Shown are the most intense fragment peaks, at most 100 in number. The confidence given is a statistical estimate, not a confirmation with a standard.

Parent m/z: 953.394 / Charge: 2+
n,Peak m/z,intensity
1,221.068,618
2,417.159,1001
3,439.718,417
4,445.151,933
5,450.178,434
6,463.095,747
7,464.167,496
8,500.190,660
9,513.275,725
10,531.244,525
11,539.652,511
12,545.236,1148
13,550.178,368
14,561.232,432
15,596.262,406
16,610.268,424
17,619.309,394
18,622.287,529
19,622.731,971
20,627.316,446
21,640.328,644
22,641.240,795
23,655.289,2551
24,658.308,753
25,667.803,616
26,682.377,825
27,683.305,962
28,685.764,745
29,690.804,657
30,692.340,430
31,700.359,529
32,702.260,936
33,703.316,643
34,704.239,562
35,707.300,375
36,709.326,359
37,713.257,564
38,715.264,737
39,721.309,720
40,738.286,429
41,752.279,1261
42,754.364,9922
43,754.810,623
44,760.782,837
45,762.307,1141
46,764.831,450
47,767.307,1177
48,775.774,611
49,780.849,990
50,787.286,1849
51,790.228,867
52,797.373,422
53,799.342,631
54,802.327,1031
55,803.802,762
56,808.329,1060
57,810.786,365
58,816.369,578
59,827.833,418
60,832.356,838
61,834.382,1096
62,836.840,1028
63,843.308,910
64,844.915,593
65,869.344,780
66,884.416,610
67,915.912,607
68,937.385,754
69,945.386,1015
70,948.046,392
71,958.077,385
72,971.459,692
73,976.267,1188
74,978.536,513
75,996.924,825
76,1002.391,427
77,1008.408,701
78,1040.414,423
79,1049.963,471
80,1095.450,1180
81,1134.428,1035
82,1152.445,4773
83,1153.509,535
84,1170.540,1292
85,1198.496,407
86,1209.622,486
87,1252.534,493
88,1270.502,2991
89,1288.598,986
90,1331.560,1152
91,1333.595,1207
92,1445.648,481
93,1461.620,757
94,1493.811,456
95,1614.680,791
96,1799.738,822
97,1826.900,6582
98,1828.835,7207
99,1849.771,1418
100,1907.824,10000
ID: unknown

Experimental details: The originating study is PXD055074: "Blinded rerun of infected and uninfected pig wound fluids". Sample organism: Sus scrofa domesticus. Recorded for this sample: material: wound fluid from dressing; time: 24 hours post infection (day 1); extract: endogenous peptides (30 kDa filtrate). The proteins had been digested by trypsin. Measured on timsTOF HT.